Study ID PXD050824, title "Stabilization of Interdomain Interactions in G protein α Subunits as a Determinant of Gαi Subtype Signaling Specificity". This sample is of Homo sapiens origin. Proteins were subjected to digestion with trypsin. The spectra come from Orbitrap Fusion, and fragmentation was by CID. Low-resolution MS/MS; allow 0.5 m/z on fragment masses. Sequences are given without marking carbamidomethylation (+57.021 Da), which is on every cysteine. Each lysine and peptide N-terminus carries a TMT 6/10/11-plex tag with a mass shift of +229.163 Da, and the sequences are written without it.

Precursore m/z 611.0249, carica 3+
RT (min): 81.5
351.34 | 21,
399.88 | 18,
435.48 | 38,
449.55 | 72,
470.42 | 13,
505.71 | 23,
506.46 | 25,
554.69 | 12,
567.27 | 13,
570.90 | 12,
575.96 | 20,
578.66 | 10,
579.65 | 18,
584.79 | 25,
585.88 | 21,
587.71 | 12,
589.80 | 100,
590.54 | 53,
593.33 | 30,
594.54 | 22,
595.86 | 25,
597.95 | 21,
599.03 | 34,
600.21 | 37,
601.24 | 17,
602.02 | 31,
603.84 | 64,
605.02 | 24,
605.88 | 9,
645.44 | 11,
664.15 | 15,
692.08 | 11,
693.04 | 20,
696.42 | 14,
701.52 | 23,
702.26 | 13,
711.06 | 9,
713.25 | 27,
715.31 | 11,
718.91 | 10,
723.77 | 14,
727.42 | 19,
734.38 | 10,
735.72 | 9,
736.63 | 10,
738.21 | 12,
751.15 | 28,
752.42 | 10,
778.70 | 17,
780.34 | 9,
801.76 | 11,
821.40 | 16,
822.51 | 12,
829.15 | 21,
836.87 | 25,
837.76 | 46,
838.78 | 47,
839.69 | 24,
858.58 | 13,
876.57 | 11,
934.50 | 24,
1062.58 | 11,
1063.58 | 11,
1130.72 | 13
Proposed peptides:
- KNPVISQTGSWR [very high, 99%]
Mods: only the fixed ones; Formula: C76[13C]8H137N21[15N]2O22; Error: +0.6 ppm; Share of listed intensity explained: 17%; Bonds covered: 7 of 11; Protein match: Neuron navigator 2 (NAV2, Q8IVL1); Protein positions: 1050-1061; Protein's organism: Homo sapiens
Peaks accounted for: y6 at 734.38, y7 at 821.40, y8 at 934.50, y10 at 1130.72, b2 at 701.52, b2++ at 351.34, b3++ at 399.88, b4++ at 449.55, b8++ at 664.15, b11++ at 829.15